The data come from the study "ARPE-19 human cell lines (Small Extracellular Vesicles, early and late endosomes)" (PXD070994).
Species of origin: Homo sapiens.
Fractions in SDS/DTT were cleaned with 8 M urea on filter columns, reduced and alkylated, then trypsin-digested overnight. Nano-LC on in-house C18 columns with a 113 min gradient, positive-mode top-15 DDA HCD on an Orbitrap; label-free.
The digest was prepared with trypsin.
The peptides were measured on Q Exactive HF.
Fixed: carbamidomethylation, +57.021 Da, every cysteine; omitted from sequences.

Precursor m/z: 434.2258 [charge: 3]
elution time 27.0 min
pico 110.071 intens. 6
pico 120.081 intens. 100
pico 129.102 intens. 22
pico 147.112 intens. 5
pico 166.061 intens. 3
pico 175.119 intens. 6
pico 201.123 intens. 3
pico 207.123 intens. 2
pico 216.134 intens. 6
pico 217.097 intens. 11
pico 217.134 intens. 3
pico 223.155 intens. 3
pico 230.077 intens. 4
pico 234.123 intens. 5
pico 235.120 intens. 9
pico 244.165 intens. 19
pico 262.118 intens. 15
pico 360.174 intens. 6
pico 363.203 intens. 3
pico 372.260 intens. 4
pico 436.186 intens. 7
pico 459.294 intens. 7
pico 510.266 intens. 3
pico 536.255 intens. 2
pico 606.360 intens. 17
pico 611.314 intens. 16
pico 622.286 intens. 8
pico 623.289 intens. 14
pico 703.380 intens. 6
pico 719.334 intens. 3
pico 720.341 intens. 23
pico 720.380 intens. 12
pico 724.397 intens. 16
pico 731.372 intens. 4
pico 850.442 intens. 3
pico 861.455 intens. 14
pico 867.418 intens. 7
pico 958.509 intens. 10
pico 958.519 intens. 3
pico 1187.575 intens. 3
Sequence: IDNPHITYTAR (99%)
Modified residues: none
Formula: C57H89N17O18
Error: -1.2 ppm
Intensity explained: 19%
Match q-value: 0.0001
From protein: Leucine-rich repeat neuronal protein 1 (LRRN1, Q6UXK5)
Residues: 563-573
Organism: Homo sapiens
Residues the ladder does not order: D2-N3, Y8-A10
Peak assignments:
imm H: 110.07
y1: 175.12
a2: 201.12
y4: 510.27
y5: 611.31
y6: 724.40
y7: 861.46
y8: 958.51
y10: 1187.58